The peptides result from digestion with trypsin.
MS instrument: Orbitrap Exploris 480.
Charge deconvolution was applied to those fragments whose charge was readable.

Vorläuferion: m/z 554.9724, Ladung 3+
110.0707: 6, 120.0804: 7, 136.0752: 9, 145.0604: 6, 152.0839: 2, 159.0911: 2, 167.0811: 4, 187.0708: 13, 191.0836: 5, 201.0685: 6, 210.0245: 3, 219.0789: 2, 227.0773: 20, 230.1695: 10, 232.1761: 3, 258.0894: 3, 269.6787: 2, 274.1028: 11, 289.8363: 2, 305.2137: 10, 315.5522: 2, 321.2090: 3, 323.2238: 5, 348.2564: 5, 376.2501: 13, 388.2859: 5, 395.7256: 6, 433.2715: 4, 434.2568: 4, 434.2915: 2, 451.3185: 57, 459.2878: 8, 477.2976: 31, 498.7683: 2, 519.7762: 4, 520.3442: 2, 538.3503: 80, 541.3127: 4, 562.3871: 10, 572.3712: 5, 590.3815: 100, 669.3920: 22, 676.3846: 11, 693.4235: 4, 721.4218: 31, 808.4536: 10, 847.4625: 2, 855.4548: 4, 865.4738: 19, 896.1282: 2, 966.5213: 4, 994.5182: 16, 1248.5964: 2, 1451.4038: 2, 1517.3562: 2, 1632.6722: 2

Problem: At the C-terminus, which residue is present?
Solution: K, lysine.

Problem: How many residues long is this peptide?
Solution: Peptide length = 10 residues.

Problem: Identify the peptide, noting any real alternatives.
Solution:
#1 (+304.21)-ATLMSGEMSK(+304.21) (confidence 99%)

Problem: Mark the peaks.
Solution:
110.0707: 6 [?], 120.0804: 7 [?], 136.0752: 9 [?], 145.0604: 6 [int. SG], 152.0839: 2 [?], 159.0911: 2 [?], 167.0811: 4 [?], 187.0708: 13 [int. GE], 191.0836: 5 [int. MS-CO], 201.0685: 6 [int. MS-H2O], 210.0245: 3 [?], 219.0789: 2 [int. MS], 227.0773: 20 [?], 230.1695: 10 [?], 232.1761: 3 [?], 258.0894: 3 [?], 269.6787: 2 [y2^2], 274.1028: 11 [int. SGE], 289.8363: 2 [?], 305.2137: 10 [cleaved tag], 315.5522: 2 [?], 321.2090: 3 [?], 323.2238: 5 [?], 348.2564: 5 [a1], 376.2501: 13 [b1], 388.2859: 5 [?], 395.7256: 6 [?], 433.2715: 4 [?], 434.2568: 4 [?], 434.2915: 2 [y1-NH3], 451.3185: 57 [y1], 459.2878: 8 [b2-H2O], 477.2976: 31 [b2], 498.7683: 2 [?], 519.7762: 4 [?], 520.3442: 2 [y2-H2O], 538.3503: 80 [y2], 541.3127: 4 [?], 562.3871: 10 [a3], 572.3712: 5 [b3-H2O], 590.3815: 100 [b3], 669.3920: 22 [y3], 676.3846: 11 [?], 693.4235: 4 [a4], 721.4218: 31 [b4], 808.4536: 10 [b5], 847.4625: 2 [b6-H2O], 855.4548: 4 [y5], 865.4738: 19 [b6], 896.1282: 2 [?], 966.5213: 4 [a7], 994.5182: 16 [b7], 1248.5964: 2 [?], 1451.4038: 2 [?], 1517.3562: 2 [?], 1632.6722: 2 [?]

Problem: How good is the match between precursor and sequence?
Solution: The error is -1.4 ppm, given a calculated m/z of 554.9732.

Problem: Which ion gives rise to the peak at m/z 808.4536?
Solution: The peak at m/z 808.4536 comes from b5, that is, the first 5 residues (ATLMS), charge 1+.

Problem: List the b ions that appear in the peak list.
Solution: b1, b2, b3, b4, b5, b6 and b7.

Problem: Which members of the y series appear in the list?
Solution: y1, y2, y3 and y5.